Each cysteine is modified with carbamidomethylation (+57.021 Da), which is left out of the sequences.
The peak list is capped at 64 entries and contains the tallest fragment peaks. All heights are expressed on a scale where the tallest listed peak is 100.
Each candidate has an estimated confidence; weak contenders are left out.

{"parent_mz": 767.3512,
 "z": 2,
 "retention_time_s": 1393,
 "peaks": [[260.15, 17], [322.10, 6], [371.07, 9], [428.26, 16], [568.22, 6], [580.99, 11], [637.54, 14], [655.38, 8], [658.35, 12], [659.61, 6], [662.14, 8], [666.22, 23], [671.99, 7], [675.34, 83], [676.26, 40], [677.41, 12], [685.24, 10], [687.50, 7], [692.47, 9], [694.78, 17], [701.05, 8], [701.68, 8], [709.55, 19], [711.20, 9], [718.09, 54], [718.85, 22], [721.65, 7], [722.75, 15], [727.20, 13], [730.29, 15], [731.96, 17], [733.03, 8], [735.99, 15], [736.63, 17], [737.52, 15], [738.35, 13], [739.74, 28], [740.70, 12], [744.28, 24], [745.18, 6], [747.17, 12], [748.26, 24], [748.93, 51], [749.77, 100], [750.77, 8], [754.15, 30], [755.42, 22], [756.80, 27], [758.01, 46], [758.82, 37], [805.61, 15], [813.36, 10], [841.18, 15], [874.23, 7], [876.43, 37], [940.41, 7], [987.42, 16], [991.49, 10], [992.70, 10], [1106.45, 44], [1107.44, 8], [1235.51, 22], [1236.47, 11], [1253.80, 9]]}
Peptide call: ALNEN[+0.9840]DAEEGTEIK (firm)
PTMs: deamidation on N5 | Chemical formula: C62H100N16O29 | Monoisotopic mass: 1532.6842 Da | Error: +2.4 ppm
Labelled peaks: y12(2+) = 675.34; prec-H2O(2+) = 758.01; y10 = 1106.45; y8 = 876.43; y11 = 1235.51; y13(2+) = 731.96; y2 = 260.15; b9 = 987.42; b4 = 428.26; b6 or y6-H2O = 658.35; y11 13C = 1236.47; y9 = 991.49; b7-H2O = 711.20; y10 13C = 1107.44

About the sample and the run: organism=Eubacterium limosum. Proteome of Eubacterium limosum grown on gamma-butyrobetaine to identify enzymes for its demethylation. Four biological replicate cultures were analyzed; comparison to lactate-grown cells comes from earlier datasets. Sample conditions: strain: ATCC 8486; genome: CP019962.1; material: cells; treatment: gamma-butyrobetaine as growth substrate; dose: 50 mM; medium: defined anaerobic low salt medium. Proteins were proteolysed with trypsin. Instrument = Orbitrap Fusion. Fragment masses are of low resolution, good to about 0.5 m/z.